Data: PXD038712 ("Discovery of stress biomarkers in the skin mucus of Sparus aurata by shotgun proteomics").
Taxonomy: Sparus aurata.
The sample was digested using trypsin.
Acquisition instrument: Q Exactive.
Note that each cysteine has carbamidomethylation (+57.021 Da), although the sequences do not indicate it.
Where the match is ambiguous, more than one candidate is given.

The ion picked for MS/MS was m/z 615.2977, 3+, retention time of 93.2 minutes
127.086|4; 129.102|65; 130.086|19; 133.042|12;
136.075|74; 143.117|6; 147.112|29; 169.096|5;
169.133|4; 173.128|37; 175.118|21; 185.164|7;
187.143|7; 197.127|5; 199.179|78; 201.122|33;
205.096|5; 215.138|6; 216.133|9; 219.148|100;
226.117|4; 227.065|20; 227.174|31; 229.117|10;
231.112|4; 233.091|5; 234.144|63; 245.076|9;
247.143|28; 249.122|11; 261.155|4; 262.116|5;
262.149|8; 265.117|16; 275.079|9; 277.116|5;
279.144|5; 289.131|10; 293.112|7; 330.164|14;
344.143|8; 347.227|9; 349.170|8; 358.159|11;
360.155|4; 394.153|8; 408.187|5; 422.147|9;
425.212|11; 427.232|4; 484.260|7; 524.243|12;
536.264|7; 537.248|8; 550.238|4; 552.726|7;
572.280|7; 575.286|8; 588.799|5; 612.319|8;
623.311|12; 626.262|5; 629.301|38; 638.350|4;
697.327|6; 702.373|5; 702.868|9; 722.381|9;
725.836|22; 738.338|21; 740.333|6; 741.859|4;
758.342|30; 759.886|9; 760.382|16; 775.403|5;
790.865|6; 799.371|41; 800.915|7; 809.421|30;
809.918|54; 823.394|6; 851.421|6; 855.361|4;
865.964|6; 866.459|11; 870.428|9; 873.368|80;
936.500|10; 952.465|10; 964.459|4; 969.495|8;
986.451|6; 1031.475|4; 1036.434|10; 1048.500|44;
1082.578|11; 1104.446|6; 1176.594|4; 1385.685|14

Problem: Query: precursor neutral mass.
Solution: Applying (m/z − 1.00728) × 3 yields 1842.871 Da.

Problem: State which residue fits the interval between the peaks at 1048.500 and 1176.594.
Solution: The separation is 128.094, consistent with lysine (K) at residue mass 128.095.

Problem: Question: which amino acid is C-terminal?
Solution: Lysine (K)

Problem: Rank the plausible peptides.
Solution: FVFGGCKPNDNNFLSK (prob. 99%)

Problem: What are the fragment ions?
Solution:
a2: 219.148
y1-18: 129.102
y2: 234.144
y9: 1048.500
y14^2: 799.371
y1: 147.112
b2: 247.143
y13^2: 725.836
y1-17: 130.086
imm. C(cam): 133.042
internal-FGGC: 422.147
internal-GGC: 275.079
y2-18: 216.133
y3: 347.227
y6: 722.381
y12^2: 697.327
internal-FGG: 262.116
y10^2: 588.799
y9-17: 1031.475
y10: 1176.594

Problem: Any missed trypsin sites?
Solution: None present.

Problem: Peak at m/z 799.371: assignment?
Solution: The peak at m/z 799.371 is y14^2: the last 14 residues (FGGCKPNDNNFLSK), charge 2+.

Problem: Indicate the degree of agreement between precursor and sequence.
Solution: Error -0.6 ppm vs. calculated m/z 615.2980.

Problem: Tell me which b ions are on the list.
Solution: b2.